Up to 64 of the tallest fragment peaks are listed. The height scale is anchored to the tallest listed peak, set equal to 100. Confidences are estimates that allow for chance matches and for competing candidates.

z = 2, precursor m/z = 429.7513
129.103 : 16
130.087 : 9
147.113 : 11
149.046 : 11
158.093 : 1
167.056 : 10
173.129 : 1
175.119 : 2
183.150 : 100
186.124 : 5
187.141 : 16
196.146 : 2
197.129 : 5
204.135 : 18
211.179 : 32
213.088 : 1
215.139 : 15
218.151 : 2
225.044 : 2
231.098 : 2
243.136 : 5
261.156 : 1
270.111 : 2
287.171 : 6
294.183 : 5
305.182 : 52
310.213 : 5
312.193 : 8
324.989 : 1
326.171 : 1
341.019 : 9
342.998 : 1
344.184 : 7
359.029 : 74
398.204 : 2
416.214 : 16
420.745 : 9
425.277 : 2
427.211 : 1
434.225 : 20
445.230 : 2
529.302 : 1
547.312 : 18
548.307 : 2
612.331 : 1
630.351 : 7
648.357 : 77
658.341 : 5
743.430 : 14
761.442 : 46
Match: PLTLETGK
Confidence in the match: confident, 99%
Matched intensity: 72%
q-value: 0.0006
Protein: Polyribonucleotide nucleotidyltransferase (pnp, Q57A96)
Protein positions: 15-22
Species: Brucella abortus
Peak labels:
  147.113 y1
  204.135 y2
  305.182 y3
  434.225 y4
  547.312 y5
  648.357 y6
  761.442 y7
  312.193 b3
  425.277 b4
  129.103 y1-H2O
  130.087 y1-NH3
  186.124 y2-H2O
  287.171 y3-H2O
  416.214 y4-H2O
  529.302 y5-H2O
  630.351 y6-H2O
  743.430 y7-H2O
  294.183 b3-H2O
  183.150 a2
  420.745 precursor-H2O++
  197.129 int(LT-H2O)
  213.088 int(ET-H2O)
  215.139 int(LT)
  231.098 int(ET)
  243.136 int(LE)
  326.171 int(TLE-H2O)
  344.184 int(TLE)
  445.230 int(TLET)

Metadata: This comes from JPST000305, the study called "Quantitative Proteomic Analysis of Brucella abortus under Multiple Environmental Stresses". Species sampled: Brucella abortus. Experimental condition: strain: 104-M; material: cells. The proteins underwent trypsin digestion. Instrument for these spectra: Q Exactive.